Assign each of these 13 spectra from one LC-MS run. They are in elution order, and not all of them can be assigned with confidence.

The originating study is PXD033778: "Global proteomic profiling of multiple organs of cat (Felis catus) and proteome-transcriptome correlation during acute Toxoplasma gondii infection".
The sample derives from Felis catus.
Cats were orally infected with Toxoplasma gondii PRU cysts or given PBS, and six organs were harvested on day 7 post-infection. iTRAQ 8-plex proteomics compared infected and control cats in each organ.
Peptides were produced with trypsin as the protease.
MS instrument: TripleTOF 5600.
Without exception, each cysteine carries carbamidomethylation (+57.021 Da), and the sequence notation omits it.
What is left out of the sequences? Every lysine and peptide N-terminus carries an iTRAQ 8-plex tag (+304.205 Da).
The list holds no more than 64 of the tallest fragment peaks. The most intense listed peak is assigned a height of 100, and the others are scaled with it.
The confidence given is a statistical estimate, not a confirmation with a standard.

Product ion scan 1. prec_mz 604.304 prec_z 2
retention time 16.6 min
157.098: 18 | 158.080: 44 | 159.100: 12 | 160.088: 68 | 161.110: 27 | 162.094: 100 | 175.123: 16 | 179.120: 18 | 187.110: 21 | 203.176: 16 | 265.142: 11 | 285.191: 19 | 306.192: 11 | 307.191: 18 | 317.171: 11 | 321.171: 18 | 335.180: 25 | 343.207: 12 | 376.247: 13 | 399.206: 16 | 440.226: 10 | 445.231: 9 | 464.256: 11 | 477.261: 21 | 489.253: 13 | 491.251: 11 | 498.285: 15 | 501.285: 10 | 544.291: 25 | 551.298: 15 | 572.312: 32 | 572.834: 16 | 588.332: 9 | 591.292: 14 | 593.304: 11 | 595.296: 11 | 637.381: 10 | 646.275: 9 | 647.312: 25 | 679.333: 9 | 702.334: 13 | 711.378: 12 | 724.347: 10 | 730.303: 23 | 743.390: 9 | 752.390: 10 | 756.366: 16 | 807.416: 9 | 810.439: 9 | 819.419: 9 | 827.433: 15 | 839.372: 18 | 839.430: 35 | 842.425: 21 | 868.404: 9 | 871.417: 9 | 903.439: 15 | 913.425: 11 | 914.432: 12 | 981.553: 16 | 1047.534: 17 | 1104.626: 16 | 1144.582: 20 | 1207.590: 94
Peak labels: 343.207 = y(3); 489.253 = y(4)-NH3; 572.312 = p-CH4SO^2; 593.304 = y(5); 595.296 = p-H2O^2; 702.334 = b(3); 756.366 = y(6)
Sequence: M(ox)YSYPAR - 90%
Share of listed intensity explained: 9%
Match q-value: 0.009

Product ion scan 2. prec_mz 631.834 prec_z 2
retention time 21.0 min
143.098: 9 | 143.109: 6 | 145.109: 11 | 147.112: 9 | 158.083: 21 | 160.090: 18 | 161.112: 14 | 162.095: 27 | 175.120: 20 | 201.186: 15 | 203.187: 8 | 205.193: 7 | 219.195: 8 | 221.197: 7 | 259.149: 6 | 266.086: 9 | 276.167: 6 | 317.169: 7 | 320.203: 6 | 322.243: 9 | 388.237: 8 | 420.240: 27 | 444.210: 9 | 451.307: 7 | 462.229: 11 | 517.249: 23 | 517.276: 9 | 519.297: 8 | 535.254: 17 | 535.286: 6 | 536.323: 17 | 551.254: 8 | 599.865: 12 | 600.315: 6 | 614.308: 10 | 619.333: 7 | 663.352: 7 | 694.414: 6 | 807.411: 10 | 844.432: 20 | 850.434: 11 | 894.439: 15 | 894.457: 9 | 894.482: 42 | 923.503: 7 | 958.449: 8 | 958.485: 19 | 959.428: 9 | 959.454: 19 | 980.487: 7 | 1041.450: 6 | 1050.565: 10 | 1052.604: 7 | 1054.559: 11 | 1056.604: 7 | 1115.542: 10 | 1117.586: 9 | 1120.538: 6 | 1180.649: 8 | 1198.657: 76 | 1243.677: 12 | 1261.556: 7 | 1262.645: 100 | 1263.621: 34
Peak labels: 175.120 = y(1); 276.167 = y(2); 519.297 = y(4)-NH3; 536.323 = y(4)
Sequence: SSM(ox)TFLTR - 90%
Share of listed intensity explained: 6%
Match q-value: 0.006

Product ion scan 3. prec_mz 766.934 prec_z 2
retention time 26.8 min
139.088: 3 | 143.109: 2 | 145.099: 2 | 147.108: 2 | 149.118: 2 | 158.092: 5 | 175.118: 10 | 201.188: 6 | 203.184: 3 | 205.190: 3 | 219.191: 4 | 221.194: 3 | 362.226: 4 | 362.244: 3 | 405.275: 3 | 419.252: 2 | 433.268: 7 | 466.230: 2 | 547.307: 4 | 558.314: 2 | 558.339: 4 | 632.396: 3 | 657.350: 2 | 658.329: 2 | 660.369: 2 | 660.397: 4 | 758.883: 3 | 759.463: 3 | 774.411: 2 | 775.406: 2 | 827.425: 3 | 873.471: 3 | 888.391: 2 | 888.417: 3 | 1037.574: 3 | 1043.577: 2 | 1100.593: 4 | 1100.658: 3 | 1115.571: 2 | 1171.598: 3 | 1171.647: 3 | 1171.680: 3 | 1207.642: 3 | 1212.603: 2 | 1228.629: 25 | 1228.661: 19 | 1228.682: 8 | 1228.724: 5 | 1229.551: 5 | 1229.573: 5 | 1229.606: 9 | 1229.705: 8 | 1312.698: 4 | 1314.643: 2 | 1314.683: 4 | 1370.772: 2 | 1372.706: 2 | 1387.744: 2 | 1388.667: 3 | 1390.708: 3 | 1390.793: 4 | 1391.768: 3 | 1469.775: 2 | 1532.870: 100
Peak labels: 158.092 = y(1)-NH3; 175.118 = y(1); 405.275 = a(2); 433.268 = b(2); 547.307 = b(4); 558.339 = y(5); 632.396 = a(5); 660.397 = b(5); 759.463 = b(6); 774.411 = y(7); 873.471 = y(8); 1043.577 = y(10); 1100.593 = y(11); 1171.647 = y(12); 1532.870 = p
Sequence: GAGGLVSEAQLAR - 99%
Share of listed intensity explained: 44%
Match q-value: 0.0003

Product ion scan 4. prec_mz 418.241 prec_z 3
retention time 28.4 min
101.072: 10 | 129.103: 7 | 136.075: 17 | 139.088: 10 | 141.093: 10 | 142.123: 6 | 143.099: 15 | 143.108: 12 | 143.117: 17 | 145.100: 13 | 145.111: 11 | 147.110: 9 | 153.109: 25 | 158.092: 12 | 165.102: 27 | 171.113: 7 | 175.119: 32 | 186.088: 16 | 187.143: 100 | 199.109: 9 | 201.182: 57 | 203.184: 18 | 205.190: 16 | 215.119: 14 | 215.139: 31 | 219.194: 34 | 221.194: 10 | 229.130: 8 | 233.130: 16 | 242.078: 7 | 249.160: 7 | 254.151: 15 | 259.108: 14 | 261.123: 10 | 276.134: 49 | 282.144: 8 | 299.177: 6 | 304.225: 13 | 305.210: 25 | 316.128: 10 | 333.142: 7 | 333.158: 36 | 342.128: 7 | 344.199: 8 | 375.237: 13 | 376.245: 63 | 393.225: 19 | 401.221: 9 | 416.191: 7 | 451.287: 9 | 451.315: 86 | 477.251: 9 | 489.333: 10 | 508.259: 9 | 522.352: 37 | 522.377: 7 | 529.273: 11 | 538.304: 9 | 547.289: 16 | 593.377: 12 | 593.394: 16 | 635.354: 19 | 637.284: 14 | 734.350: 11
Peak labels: 136.075 = Y immonium; 158.092 = y(1)-NH3; 175.119 = y(1); 375.237 = y(3); 376.245 = b(1); 489.333 = b(2); 538.304 = y(4); 635.354 = y(5)
Sequence: ALEPYISR - 90%
Share of listed intensity explained: 15%
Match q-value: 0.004

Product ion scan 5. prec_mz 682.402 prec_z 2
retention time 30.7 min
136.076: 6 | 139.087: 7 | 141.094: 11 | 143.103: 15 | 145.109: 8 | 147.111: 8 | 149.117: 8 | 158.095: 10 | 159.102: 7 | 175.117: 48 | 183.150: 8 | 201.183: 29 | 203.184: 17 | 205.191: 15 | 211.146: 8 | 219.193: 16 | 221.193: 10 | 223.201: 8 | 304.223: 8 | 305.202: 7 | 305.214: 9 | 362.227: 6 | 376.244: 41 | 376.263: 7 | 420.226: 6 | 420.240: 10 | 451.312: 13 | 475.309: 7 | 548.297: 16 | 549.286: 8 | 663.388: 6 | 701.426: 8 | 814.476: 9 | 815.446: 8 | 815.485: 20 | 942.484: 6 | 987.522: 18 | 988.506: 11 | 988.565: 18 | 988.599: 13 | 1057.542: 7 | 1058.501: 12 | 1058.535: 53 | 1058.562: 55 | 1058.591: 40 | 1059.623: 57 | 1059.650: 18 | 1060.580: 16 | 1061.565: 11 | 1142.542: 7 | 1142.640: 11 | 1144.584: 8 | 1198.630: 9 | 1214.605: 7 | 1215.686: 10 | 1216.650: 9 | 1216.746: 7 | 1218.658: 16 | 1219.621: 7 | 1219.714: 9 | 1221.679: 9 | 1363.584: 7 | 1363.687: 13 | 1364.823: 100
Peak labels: 136.076 = Y immonium; 376.244 = b(1); 451.312 = y(1); 663.388 = b(4); 814.476 = y(4)
Sequence: ASSIYSK - 45% or ASTVLSVGGIR - 10% or something unlisted - 45%
Different peptides fit this precursor.

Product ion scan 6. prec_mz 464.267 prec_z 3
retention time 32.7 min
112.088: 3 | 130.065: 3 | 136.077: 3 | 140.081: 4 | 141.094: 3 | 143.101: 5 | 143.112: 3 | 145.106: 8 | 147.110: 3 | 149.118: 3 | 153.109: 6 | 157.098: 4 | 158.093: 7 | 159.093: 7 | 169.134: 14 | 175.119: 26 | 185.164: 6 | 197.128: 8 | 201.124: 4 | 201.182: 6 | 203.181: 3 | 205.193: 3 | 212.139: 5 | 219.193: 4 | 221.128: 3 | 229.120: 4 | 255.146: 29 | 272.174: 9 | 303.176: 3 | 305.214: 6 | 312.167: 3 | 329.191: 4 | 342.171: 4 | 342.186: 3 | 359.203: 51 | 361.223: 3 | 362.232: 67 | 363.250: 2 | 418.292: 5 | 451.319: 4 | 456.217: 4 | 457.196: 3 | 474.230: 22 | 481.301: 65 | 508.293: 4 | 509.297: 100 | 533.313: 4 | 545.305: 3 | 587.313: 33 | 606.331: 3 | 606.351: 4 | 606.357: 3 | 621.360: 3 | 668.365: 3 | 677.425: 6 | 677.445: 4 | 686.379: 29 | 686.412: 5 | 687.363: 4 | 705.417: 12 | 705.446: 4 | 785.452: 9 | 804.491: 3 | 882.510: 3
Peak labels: 112.088 = R-NH3 immonium; 158.093 = y(1)-NH3; 169.134 = int. PV-CO; 175.119 = y(1); 197.128 = int. PV; 201.124 = int. LD-CO; 229.120 = int. LD; 255.146 = y(2)-NH3; 272.174 = y(2); 305.214 = intact tag; 342.171 = y(3)-NH3; 359.203 = y(3); 362.232 = b(1); 456.217 = y(4)-H2O; 457.196 = y(4)-NH3; 474.230 = y(4); 481.301 = a(2); 509.297 = b(2); 587.313 = y(5); 606.357 = b(3); 668.365 = y(6)-H2O; 677.425 = a(4); 686.379 = y(6); 705.417 = b(4); 785.452 = y(7); 804.491 = b(5); 882.510 = y(8)
Sequence: GFPVVLDSPR - 99%
Share of listed intensity explained: 78%
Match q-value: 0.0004

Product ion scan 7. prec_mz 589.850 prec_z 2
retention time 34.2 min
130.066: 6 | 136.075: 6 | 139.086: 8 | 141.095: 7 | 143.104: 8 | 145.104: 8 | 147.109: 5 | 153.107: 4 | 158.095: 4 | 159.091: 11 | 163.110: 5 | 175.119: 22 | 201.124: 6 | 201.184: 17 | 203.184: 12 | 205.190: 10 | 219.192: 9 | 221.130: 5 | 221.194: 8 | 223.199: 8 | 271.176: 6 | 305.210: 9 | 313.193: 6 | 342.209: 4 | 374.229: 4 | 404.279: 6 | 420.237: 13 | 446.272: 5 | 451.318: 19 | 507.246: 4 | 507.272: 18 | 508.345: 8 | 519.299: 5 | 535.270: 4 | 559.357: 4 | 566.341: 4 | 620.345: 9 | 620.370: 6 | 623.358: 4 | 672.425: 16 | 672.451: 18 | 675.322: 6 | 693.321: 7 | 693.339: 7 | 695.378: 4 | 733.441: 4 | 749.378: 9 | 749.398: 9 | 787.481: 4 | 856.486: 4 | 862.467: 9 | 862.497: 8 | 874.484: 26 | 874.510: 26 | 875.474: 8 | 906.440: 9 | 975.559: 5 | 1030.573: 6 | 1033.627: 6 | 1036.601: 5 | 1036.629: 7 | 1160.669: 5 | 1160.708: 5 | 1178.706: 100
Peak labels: 158.095 = y(1)-NH3; 175.119 = y(1); 271.176 = y(2)-NH3; 305.210 = intact tag; 446.272 = y(4); 507.272 = b(2); 559.357 = y(5); 733.441 = b(4); 1178.706 = p
Sequence: SDLLSAIR - 99%
Share of listed intensity explained: 28%
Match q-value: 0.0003

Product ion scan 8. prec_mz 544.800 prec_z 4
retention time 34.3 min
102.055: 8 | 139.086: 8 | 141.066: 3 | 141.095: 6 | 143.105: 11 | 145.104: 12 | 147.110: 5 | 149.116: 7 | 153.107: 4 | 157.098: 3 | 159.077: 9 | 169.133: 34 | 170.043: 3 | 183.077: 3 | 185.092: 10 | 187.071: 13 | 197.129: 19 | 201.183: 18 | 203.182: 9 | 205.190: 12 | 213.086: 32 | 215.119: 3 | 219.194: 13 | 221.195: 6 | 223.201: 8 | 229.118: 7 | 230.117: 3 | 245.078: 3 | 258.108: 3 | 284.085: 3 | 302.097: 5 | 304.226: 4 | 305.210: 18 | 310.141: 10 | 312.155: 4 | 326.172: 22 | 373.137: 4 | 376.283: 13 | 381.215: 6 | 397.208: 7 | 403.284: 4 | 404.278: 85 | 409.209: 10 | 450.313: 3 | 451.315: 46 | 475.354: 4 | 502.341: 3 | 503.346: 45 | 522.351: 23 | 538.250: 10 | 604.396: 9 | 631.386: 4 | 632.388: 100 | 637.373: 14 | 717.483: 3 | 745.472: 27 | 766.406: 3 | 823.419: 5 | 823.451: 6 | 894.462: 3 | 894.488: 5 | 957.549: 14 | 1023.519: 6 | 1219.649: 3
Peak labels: 102.055 = E immonium; 159.077 = int. GE-CO; 169.133 = int. PV-CO; 185.092 = int. PD-CO; 187.071 = int. GE; 197.129 = int. PV; 213.086 = int. PD; 229.118 = int. VE; 258.108 = int. EAG; 284.085 = int. GED-H2O; 302.097 = int. GED; 305.210 = intact tag; 312.155 = int. DPV; 326.172 = int. IPD; 376.283 = a(1); 397.208 = int. PVEA; 404.278 = b(1); 409.209 = int. PDPV; 451.315 = y(1); 475.354 = a(2); 503.346 = b(2); 522.351 = y(2); 538.250 = int. PDPVE; 604.396 = a(3); 632.388 = b(3); 637.373 = y(3); 745.472 = b(4); 957.549 = b(6); 1023.519 = y(7); 1219.649 = y(9)
Sequence: VVEIPDPVEAGEDAK - 99%
Share of listed intensity explained: 75%
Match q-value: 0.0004

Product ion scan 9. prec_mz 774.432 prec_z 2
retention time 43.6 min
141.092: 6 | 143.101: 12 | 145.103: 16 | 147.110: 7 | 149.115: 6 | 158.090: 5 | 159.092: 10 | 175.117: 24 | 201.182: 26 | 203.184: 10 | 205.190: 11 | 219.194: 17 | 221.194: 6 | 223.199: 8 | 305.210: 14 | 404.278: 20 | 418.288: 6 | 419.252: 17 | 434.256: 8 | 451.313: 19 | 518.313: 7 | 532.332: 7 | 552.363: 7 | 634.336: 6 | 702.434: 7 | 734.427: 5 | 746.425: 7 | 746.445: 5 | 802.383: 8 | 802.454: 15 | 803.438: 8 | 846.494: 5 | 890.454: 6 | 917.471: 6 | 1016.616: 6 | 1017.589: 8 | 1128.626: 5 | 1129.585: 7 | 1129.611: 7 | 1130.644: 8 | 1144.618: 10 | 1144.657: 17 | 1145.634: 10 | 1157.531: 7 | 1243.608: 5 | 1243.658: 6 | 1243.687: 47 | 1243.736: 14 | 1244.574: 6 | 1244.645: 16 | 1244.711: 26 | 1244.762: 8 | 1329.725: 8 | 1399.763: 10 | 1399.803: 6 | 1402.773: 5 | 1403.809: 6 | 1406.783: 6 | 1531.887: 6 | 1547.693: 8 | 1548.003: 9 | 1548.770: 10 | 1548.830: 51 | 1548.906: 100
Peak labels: 158.090 = y(1)-NH3; 159.092 = W immonium; 175.117 = y(1); 305.210 = intact tag; 419.252 = b(1); 518.313 = b(2); 746.445 = b(4); 802.454 = y(6); 917.471 = y(7); 1129.611 = y(9)
Sequence: NVLDLSLQWR - 90%
Share of listed intensity explained: 14%
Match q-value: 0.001

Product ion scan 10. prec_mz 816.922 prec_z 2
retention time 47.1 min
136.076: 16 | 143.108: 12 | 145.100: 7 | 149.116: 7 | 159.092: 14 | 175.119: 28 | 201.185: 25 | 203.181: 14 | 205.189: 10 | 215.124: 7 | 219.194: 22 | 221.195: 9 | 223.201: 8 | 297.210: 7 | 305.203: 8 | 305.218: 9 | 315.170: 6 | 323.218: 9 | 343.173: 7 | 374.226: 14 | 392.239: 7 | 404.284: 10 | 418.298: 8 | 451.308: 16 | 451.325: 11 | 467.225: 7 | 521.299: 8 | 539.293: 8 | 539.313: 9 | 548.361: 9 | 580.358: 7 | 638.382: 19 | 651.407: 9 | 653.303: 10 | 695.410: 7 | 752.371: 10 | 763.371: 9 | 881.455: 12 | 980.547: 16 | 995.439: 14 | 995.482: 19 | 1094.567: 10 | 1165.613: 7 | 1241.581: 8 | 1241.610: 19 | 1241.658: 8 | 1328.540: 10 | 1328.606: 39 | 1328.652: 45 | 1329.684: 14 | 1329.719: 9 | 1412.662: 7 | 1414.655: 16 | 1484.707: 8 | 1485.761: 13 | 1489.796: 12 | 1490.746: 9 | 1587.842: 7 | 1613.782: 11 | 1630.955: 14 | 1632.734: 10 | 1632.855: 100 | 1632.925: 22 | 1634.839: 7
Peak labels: 136.076 = Y immonium; 159.092 = W immonium; 175.119 = y(1); 392.239 = b(1); 467.225 = y(3); 521.299 = b(2)-H2O; 539.313 = b(2); 638.382 = b(3); 653.303 = y(4); 695.410 = b(4); 752.371 = y(5); 980.547 = b(6); 995.482 = y(7); 1241.610 = y(9); 1329.684 = b(8); 1632.855 = p
Sequence: SFVGWVWYER - 99%
Share of listed intensity explained: 35%
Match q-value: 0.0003

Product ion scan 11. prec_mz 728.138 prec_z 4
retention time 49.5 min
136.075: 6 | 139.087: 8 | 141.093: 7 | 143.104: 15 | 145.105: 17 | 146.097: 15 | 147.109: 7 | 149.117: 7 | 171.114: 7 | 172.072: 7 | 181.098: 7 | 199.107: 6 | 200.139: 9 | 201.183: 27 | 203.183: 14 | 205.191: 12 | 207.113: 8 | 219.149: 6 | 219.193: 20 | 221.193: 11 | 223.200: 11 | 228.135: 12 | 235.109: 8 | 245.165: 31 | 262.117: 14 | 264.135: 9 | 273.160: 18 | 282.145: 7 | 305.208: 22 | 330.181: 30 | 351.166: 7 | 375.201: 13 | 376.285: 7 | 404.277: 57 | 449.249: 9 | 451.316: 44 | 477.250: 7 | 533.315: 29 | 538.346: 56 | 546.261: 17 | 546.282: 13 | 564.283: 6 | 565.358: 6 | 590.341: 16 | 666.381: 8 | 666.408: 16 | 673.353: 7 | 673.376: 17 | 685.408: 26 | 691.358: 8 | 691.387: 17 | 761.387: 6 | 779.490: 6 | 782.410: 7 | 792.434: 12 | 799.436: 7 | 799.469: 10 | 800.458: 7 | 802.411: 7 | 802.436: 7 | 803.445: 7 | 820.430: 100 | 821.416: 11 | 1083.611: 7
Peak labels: 172.072 = int. GN; 199.107 = int. PT; 262.117 = int. FN; 305.208 = intact tag; 375.201 = int. FNL; 376.285 = a(1); 404.277 = b(1); 451.316 = y(1); 533.315 = b(2); 538.346 = y(2); 590.341 = b(3); 673.376 = b(4)-H2O; 685.408 = y(3); 691.387 = b(4); 792.434 = a(5); 802.411 = b(5)-H2O; 820.430 = b(5); 1083.611 = y(7)
Sequence: VEGTEPTTSFNLFVGNLNFSK - 99%
Share of listed intensity explained: 48%
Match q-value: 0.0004

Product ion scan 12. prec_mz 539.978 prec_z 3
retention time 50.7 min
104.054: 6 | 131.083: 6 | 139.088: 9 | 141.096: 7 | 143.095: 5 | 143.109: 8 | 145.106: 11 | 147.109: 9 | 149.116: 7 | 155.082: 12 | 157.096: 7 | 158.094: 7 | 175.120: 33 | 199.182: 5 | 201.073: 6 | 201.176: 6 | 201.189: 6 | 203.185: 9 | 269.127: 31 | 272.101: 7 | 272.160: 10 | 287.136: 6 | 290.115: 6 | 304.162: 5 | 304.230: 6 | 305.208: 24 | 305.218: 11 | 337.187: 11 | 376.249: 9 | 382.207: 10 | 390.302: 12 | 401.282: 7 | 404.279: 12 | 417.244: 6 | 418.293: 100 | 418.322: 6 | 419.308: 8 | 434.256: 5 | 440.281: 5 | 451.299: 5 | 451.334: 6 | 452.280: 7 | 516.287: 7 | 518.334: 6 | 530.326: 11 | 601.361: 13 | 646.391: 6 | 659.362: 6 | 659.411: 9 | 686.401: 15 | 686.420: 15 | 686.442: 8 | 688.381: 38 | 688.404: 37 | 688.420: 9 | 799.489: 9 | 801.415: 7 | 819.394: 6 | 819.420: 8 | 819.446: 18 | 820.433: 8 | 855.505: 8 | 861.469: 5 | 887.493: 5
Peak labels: 104.054 = M immonium; 158.094 = y(1)-NH3; 175.120 = y(1); 272.160 = int. SAL; 287.136 = y(2)-NH3; 290.115 = int. MSA; 304.162 = y(2); 382.207 = int. PGNI; 390.302 = a(1); 417.244 = y(3); 418.293 = b(1); 530.326 = y(4); 601.361 = y(5); 686.420 = b(4); 688.404 = y(6); 799.489 = b(5); 801.415 = y(7)-H2O; 819.446 = y(7)
Sequence: IPGNIMSALLER - 99%
Share of listed intensity explained: 42%
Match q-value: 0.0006

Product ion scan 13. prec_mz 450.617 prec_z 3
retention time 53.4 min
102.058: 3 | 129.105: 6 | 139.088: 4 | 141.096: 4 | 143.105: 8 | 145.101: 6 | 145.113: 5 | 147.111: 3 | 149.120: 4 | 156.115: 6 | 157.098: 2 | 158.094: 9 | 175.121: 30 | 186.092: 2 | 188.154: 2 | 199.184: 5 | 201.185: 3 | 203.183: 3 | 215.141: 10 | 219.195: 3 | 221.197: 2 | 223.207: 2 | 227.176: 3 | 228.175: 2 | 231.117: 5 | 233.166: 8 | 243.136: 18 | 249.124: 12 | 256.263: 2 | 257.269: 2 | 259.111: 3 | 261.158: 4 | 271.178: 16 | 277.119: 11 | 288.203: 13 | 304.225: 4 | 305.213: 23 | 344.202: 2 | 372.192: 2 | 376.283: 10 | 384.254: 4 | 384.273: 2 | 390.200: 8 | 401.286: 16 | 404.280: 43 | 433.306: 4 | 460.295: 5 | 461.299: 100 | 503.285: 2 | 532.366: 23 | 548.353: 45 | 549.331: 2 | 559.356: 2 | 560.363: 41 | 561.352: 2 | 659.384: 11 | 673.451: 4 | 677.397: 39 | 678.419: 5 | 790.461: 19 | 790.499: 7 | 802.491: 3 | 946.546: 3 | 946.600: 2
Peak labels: 157.098 = int. GV; 158.094 = y(1)-NH3; 175.121 = y(1); 227.176 = int. LL; 233.166 = int. FL-CO; 249.124 = int. EF-CO; 261.158 = int. FL; 271.178 = y(2)-NH3; 277.119 = int. EF; 288.203 = y(2); 305.213 = intact tag; 372.192 = int. LEF-H2O; 376.283 = a(1); 384.254 = y(3)-NH3; 390.200 = int. LEF; 401.286 = y(3); 404.280 = b(1); 433.306 = a(2); 461.299 = b(2); 503.285 = int. LEFL; 532.366 = a(3); 548.353 = y(4); 560.363 = b(3); 659.384 = y(5)-H2O; 673.451 = b(4); 677.397 = y(5); 802.491 = b(5)
Sequence: VGVLEFLLR - 99%
Share of listed intensity explained: 74%
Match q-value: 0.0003